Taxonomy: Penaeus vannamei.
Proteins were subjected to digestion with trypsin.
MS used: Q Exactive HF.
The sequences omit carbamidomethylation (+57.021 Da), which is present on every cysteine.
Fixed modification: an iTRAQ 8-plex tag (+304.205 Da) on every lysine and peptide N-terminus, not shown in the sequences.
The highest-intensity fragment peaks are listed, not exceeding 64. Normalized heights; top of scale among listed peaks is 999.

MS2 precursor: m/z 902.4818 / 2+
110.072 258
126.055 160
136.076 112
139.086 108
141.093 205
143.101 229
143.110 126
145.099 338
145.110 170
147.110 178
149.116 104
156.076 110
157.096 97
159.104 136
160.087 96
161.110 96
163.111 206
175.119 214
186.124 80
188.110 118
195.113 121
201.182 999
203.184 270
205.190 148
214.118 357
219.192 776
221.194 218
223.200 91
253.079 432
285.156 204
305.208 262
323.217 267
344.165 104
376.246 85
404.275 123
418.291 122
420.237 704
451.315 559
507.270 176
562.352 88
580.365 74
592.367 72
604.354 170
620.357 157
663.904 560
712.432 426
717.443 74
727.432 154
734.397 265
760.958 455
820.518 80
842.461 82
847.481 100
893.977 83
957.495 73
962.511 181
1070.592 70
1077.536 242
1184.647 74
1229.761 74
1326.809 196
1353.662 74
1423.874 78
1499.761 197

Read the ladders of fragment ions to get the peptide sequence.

The uncharged mass of the precursor at m/z 902.4818 (2+) is 1802.949 Da.

Here is the y series, read from the C-terminus and starting from water plus a proton (19.018):
y1 451.315: +432.297 = K(+304.21)
y2 580.365: +129.050 = E
y3 727.432: +147.067 = F
y4 842.461: +115.029 = D
y5 957.495: +115.034 = D
Spacing between the final y ion and MH+: 846.46 = an open gap

b series from the N-terminal end, starting value H+ (1.007):
b1 420.237: +419.230 = D with the terminal +304.21
b2 507.270: +87.033 = S
b3 620.357: +113.087 = L/I
b4 734.397: +114.040 = N
b5 847.481: +113.084 = L/I
b6 962.511: +115.030 = D
b7 1077.536: +115.025 = D
b9 1353.662: +276.126 = perhaps E + F (order unknown)
Remaining mass between the last b ion and MH+ - H2O: 432.28 = K(+304.21)

Assigned peptide DSLNLDDFEK, theoretical mass 1802.951 Da. The ladders do not distinguish L from I.

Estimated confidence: 0.99
Labelled peaks: 420.237 -> b1, 451.315 -> y1, 507.270 -> b2, 562.352 -> y2-H2O, 580.365 -> y2, 592.367 -> a3, 620.357 -> b3, 727.432 -> y3, 734.397 -> b4, 842.461 -> y4, 847.481 -> b5, 893.977 -> parent-NH3^2, 957.495 -> y5, 962.511 -> b6, 1077.536 -> b7, 1353.662 -> b9